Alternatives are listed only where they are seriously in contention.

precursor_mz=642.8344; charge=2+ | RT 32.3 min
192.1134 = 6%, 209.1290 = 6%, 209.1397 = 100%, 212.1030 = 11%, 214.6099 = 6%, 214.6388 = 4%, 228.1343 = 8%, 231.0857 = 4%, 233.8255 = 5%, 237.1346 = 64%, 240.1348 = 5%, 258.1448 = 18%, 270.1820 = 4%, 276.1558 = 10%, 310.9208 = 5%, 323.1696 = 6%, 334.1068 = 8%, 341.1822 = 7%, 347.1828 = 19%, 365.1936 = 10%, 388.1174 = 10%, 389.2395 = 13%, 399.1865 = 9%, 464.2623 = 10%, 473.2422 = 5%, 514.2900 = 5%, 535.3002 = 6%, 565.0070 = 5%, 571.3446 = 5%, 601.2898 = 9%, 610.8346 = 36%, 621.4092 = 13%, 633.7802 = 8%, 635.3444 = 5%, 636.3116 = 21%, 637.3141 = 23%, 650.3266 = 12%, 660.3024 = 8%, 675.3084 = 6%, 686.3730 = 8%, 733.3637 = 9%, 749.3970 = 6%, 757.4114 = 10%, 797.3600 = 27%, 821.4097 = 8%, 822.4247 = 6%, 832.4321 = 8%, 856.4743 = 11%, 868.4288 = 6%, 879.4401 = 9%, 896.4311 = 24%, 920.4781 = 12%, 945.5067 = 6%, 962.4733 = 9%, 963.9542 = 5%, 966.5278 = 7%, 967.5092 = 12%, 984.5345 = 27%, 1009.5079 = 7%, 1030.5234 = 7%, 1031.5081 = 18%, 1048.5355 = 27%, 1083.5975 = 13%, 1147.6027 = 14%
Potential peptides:
#1 HVQVADM[Oxidation]VLEK (0.99)
Mods: oxidation on M7
Elemental formula: C55H93N15O18S
Monoisotopic mass: 1283.6544 Da
Cleavages seen: 9 of 10
Protein match: Transcription termination factor Rho (rho, Q8KFQ8)
Precursor neutral mass: 1283.654 Da
What each peak is:
a2	209.1397
b2	237.1346
p-CH4SO^2	610.8346
b7	797.3600
y9-CH4SO	984.5345
y9	1048.5355
b8	896.4311
b3-H2O	347.1828
y2-H2O	258.1448
y9-NH3	1031.5081
y10	1147.6027
y3	389.2395
b6	650.3266
y8	920.4781
y8-CH4SO	856.4743
y2	276.1558
b3	365.1936
y7-CH4SO	757.4114
b4	464.2623
b7-CH4SO	733.3637
b7^2	399.1865
y7	821.4097
int. ADM[Oxidation]	334.1068
y6-CH4SO	686.3730
b8-CH4SO	832.4321
int. VQ	228.1343
b9	1009.5079
y9-H2O	1030.5234
b5	535.3002
y5	635.3444
y5-CH4SO	571.3446

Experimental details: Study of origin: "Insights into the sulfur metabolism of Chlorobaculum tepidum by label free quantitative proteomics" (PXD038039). This one is from Chlorobaculum tepidum TLS. Conditions of this sample: material: extracellular sulfur globules; time: 40 hours post incubation. Digestion of the proteins employed trypsin. Peptide fragmentation: HCD.